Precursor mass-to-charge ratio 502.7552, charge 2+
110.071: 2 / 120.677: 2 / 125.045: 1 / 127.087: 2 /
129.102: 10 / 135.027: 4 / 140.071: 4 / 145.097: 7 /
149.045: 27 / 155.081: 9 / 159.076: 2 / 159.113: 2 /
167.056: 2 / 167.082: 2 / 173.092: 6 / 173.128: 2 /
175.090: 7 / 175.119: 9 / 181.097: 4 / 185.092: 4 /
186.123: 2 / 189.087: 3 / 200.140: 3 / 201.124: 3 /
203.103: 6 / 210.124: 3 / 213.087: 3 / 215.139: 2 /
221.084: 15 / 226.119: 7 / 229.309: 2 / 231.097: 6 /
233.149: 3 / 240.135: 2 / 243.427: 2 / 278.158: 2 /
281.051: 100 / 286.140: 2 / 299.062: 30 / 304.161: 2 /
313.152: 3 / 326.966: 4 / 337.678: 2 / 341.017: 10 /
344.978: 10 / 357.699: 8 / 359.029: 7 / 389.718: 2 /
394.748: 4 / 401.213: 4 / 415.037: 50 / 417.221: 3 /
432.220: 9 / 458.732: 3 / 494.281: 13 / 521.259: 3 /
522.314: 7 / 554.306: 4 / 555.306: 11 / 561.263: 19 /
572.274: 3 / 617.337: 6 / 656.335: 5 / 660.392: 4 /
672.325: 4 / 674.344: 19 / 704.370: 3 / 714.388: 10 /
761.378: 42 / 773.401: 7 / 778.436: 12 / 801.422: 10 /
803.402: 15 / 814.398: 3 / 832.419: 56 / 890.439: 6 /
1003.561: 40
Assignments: 175.119 is y1 +R, 304.161 is y2 +E, 432.220 is y3 +Q, 561.263 is y4 +E, 674.344 is y5 +L, 337.678 is y5^2, 761.378 is y6 +S, 832.419 is y7 +A, 173.092 is b2 +AT, 656.335 is y5-18, 814.398 is y7-18, 155.081 is b2-18, 226.119 is b3-18, 313.152 is b4-18, 145.097 is a2
ID: ATASLEQER
Certainty: confident
Runners-up: none in contention
PTMs: none | Calculated mass: 1003.4934 Da | Bonds covered: 7 of 8 | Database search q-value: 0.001 | Organism: Homo sapiens | Order taken from the database: A1-T2

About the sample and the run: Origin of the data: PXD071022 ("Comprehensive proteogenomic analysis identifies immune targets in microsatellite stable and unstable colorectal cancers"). The sample under study is from Homo sapiens. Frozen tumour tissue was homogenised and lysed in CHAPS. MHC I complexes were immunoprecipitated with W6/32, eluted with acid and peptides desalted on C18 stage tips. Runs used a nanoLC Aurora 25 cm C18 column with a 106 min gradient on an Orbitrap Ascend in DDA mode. Recorded for this sample: material: primary tumor tissue (colon); clinical group: colorectal adenocarcinoma; extract: HLA class I peptides (W6/32 immunoprecipitation). A protease was not used on the sample before the peptides were measured. Spectrometer: Orbitrap Ascend.